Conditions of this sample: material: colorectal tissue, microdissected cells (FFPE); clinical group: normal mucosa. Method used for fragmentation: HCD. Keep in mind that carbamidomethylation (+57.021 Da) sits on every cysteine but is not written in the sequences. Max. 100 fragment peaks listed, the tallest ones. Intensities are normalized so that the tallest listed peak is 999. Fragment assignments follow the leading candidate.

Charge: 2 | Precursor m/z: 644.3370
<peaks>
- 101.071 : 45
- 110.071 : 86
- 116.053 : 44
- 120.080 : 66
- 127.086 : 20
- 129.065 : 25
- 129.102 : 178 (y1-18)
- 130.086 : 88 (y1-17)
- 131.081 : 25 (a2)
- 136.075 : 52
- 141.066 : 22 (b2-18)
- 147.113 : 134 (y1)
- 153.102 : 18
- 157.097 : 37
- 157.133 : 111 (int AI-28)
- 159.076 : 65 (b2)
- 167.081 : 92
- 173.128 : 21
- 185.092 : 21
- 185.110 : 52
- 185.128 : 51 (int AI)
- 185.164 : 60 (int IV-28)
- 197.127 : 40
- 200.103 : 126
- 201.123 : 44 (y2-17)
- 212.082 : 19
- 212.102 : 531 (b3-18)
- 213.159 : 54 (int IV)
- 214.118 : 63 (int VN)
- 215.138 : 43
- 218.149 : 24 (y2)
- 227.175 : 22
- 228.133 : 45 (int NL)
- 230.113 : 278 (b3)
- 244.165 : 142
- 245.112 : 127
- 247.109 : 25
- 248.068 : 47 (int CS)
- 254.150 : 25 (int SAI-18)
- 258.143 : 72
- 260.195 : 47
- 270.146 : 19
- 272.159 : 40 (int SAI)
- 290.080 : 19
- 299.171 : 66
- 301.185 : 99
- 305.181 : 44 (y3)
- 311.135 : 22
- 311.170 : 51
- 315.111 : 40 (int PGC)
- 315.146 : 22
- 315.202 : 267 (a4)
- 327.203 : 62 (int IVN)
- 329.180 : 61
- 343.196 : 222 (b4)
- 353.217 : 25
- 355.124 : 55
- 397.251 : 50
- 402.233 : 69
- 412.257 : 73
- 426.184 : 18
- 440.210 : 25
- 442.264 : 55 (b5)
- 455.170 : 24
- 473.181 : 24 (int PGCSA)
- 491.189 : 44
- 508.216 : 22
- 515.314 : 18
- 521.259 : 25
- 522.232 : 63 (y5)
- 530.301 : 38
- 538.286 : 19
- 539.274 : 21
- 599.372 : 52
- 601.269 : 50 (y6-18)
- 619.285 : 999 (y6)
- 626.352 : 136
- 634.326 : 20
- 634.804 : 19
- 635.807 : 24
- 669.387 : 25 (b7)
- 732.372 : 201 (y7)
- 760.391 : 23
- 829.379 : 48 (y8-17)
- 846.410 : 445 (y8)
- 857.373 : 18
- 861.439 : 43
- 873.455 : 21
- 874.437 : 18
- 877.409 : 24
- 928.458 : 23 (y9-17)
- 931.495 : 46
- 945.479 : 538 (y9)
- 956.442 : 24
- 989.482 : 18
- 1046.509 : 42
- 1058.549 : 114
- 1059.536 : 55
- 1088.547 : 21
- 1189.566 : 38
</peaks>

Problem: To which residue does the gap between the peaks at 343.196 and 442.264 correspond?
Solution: Taking the difference yields 99.068, in agreement with valine (V), residue mass 99.068.

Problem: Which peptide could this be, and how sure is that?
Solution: ASAIVNLPGCSAK
Probability: 0.99
Runners-up: none

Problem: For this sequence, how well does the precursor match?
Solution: The mass error is -4.5 ppm, as the calculated m/z is 644.3399.

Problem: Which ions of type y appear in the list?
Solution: y1, y2, y3, y5, y6, y7, y8 and y9.